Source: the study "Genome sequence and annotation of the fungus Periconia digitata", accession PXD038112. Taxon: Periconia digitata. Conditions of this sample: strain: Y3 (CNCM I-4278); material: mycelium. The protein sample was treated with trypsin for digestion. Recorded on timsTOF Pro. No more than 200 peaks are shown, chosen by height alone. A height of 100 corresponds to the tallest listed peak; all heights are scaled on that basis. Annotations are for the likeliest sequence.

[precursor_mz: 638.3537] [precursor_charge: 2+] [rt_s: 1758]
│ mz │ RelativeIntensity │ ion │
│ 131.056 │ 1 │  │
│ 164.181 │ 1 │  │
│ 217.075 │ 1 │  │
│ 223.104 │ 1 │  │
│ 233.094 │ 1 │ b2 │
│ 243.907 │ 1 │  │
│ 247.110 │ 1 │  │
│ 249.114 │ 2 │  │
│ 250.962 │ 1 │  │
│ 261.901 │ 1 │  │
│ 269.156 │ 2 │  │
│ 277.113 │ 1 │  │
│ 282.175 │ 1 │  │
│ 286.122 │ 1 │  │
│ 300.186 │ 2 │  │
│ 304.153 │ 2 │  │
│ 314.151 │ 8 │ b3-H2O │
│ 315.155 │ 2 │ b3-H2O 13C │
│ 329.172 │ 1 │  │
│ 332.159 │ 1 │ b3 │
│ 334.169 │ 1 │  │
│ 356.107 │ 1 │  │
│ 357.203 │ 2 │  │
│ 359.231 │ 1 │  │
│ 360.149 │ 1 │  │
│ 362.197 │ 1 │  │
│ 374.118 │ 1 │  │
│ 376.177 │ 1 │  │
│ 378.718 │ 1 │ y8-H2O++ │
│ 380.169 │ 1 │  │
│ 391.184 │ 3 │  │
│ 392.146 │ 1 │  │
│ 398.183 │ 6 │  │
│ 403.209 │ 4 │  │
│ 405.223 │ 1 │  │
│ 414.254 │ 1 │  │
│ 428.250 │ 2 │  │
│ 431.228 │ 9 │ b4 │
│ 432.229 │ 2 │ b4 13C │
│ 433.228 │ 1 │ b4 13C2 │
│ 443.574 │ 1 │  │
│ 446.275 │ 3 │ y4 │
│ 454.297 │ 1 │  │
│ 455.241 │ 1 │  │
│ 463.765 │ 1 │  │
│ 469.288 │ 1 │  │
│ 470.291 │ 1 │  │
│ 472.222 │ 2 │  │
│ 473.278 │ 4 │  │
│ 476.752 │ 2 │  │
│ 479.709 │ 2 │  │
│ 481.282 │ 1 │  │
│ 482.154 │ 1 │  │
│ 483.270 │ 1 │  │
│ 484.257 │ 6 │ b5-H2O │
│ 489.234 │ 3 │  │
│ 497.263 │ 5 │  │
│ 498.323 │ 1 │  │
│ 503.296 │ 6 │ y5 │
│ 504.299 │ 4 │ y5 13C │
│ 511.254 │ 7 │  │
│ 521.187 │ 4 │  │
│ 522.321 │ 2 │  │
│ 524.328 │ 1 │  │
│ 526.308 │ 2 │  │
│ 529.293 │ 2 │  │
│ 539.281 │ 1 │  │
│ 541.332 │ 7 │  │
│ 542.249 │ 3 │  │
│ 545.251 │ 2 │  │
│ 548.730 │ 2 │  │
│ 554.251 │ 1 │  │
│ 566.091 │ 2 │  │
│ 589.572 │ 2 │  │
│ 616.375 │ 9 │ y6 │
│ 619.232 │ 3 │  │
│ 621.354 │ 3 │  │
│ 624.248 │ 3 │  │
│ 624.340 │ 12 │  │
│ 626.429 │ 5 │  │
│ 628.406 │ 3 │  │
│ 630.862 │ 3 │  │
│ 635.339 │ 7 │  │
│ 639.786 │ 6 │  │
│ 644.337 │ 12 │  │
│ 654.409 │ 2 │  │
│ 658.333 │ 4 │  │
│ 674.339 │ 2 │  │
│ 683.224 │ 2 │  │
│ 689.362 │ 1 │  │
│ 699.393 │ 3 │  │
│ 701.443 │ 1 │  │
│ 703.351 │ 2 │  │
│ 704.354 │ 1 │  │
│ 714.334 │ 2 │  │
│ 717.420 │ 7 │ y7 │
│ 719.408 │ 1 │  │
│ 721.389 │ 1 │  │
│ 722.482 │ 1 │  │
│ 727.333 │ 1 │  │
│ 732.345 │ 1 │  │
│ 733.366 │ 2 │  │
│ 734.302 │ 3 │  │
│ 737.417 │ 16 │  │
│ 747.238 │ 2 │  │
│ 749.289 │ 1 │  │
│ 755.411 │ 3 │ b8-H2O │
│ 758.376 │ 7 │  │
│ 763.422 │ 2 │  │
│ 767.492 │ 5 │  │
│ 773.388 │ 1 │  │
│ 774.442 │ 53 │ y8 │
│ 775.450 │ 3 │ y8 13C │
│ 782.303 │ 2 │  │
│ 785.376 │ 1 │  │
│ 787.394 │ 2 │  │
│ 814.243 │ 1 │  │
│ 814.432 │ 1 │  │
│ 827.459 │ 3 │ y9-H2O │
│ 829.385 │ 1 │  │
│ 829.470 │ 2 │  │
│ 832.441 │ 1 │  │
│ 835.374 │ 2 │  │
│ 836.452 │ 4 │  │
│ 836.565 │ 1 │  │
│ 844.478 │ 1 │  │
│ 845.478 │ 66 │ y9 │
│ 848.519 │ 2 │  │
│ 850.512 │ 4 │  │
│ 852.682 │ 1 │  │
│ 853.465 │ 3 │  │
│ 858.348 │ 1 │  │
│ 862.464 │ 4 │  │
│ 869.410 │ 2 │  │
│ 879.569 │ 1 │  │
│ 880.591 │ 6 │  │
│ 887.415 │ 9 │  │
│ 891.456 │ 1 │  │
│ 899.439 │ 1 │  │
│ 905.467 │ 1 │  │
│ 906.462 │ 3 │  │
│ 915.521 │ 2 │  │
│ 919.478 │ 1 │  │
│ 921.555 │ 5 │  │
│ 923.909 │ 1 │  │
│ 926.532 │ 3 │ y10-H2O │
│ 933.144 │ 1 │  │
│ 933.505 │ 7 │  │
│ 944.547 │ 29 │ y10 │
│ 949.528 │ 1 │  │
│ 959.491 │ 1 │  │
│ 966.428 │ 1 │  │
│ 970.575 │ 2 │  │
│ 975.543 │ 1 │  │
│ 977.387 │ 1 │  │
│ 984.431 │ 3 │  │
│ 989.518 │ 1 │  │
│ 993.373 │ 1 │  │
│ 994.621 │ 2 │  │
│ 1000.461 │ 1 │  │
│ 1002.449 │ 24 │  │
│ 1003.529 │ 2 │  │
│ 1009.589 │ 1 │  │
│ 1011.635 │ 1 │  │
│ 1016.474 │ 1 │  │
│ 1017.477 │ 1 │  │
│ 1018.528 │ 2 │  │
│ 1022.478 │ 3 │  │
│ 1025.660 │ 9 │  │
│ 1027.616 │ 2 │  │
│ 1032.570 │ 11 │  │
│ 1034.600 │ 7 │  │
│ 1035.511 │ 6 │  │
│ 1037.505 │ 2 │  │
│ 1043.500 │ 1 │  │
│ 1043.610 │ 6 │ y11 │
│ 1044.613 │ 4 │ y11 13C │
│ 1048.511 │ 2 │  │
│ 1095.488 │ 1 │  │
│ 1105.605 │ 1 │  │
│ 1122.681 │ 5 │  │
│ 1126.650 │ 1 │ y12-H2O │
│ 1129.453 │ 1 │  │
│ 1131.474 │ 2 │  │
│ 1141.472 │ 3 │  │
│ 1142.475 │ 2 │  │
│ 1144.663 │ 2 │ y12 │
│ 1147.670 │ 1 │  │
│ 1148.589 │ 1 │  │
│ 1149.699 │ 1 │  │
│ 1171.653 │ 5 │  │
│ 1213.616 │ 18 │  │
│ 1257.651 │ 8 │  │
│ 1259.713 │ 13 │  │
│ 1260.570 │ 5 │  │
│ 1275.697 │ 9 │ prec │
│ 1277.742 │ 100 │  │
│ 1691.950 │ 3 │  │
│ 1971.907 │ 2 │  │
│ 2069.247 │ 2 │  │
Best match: MTVVAGTLGSALR, very strong
Calculated mass: 1274.7017 Da
Mass error: -6.9 ppm
Matched intensity: 30%
Bond coverage: 9 of 12
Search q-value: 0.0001
Protein's organism: Periconia digitata